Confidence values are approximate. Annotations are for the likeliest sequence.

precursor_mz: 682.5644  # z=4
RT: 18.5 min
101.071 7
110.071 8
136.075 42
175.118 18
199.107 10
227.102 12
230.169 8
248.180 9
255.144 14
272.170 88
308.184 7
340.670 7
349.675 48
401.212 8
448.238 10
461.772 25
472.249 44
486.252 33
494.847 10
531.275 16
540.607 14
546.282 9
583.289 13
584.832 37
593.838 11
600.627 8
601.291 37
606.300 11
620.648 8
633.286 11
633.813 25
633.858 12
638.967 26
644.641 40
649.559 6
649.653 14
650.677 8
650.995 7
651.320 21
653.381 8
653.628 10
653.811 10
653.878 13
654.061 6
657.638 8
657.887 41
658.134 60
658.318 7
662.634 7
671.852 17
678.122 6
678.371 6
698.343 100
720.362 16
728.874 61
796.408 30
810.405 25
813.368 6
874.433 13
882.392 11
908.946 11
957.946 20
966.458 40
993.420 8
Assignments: {"y1": 175.118, "y2": 272.170, "y3": 401.212, "y4": 472.249, "y5": 601.291, "y6": 698.343, "y6²⁺": 349.675, "y7": 813.368, "b6²⁺": 461.772, "b6³⁺": 308.184, "b9²⁺": 671.852, "b9³⁺": 448.238, "b10²⁺": 728.874, "b10³⁺": 486.252, "b11²⁺": 810.405, "b11³⁺": 540.607, "b12²⁺": 874.433, "b12³⁺": 583.289, "y2-NH3": 255.144, "y6-H2O²⁺": 340.670, "y8-H3PO4": 882.392, "b10-NH3²⁺": 720.362, "b13-H3PO4²⁺": 908.946, "b14-H3PO4²⁺": 966.458, "internal-PE-CO": 199.107, "internal-PE": 227.102, "Imm-Q": 101.071, "Imm-Y": 136.075, "tag ion": 230.169}
Best hit: [TMT6plex]-RAPPRDYQENYQS[Phospho]DPEAEPR (confidence 0.99)
PTMs: a TMT 6/10/11-plex tag on the N-terminus and phosphorylation on S13
Error: -0.1 ppm
Matched intensity: 58%
Bond coverage: 12 of 19
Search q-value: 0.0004
Protein's organism: Danio rerio
Residues the ladder does not order: R1-D6, Y7-E9

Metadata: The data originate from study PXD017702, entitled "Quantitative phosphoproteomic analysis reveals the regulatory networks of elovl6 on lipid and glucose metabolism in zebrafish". The sample comes from Danio rerio. The study asks how loss of the fatty acid elongase elovl6 rewires lipid and glucose metabolism in zebrafish liver. Livers of wild-type and elovl6 knockout fish (three fish pooled per sample, three samples per genotype) were analysed by transcriptomics, TMT proteomics and TMT phosphoproteomics. These runs are high-pH fractions of one TMT-labelled, phosphopeptide-enriched pool holding both genotypes. Peptides were produced with trypsin as the protease. Setup: Q Exactive Plus, HCD.